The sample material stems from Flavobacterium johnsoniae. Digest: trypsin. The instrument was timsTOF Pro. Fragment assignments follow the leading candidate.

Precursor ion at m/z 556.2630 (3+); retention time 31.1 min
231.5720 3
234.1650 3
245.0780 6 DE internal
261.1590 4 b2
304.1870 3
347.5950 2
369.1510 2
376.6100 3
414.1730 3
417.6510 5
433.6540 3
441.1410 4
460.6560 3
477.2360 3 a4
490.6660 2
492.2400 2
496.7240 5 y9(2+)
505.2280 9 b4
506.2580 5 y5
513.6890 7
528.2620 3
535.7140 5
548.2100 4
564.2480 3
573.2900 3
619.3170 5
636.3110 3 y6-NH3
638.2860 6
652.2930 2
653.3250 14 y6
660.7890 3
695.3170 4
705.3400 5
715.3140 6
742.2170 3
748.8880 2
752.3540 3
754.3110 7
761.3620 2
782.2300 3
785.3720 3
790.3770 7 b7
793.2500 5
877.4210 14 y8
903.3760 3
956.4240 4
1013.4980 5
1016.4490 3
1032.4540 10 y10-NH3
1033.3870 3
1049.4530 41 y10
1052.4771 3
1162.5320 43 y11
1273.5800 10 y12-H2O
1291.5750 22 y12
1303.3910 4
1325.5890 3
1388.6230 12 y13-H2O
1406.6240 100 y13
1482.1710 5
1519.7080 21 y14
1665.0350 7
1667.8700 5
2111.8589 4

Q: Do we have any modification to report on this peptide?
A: No.

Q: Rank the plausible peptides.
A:
1. FLDEIGDSHFSSNAK: almost certain

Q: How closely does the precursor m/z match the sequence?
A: Theory gives m/z 556.2618; the error is then +2.2 ppm.

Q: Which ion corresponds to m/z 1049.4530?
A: The annotation at m/z 1049.4530 is y10, which stands for the last 10 residues (GDSHFSSNAK), charge 1+.

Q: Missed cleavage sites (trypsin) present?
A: Count: 0.